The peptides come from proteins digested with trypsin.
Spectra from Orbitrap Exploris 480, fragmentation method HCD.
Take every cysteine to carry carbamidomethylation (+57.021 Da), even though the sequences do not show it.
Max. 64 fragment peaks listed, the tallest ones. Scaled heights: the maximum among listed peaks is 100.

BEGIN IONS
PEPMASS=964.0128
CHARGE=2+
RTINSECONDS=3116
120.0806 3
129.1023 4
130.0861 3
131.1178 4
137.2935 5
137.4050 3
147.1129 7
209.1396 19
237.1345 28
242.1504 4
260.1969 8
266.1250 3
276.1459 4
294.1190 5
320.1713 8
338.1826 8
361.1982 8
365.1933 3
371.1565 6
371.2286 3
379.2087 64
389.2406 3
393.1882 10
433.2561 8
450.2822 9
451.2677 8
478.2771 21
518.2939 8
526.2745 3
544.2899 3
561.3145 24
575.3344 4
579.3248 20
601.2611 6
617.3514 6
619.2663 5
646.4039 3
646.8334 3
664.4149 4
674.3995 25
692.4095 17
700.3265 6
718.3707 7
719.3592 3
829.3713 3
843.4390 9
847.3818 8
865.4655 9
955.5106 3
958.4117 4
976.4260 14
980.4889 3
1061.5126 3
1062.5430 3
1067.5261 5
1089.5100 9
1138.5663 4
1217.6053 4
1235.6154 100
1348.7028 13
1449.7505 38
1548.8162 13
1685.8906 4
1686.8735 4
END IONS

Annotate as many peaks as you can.
| m/z | ion |
|---|---|
| 1235.6154 | y11 |
| 379.2087 | b3 |
| 1449.7505 | y13 |
| 237.1345 | int HV |
| 674.3995 | b6-H2O |
| 561.3145 | b5-H2O |
| 478.2771 | b4 |
| 579.3248 | b5 |
| 209.1396 | int HV-CO |
| 692.4095 | b6 |
| 1548.8162 | y14 |
| 1348.7028 | y12 |
| 450.2822 | a4 |
| 865.4655 | y7 |
| 843.4390 | y15++ |
| 260.1969 | y2 |
| 361.1982 | b3-H2O |
| 338.1826 | int HVT |
| 451.2677 | int HVTI |
| 320.1713 | int HVT-H2O |
| 147.1129 | y1 |
| 617.3514 | y5 |
| 371.1565 | int PASD |
| 1067.5261 | y9 |
| 242.1504 | b2 |
| 664.4149 | a6 |
| 1217.6053 | y11-H2O |
| 129.1023 | y1-H2O |
| 1138.5663 | y10 |
| 130.0861 | y1-NH3 |
| 266.1250 | int QH |
| 365.1933 | int QHV |
| 646.8334 | b12-H2O++ |
| 980.4889 | y8 |
| 389.2406 | y3 |
| 371.2286 | y3-H2O |
| 120.0806 | immonium F |

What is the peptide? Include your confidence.
LQHVTIPASDFTVEEIK
Assignment confidence: very high

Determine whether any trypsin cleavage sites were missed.
Zero missed sites.

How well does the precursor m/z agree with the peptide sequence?
That is an error of +0.6 ppm, since the calculated m/z is 964.0122.

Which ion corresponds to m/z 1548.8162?
Ion: y14. m/z: 1548.8162. Corresponds to the last 14 residues (VTIPASDFTVEEIK), charge 1+.

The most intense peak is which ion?
m/z 1235.6154 is due to y11, that is, the last 11 residues (PASDFTVEEIK), charge 1+.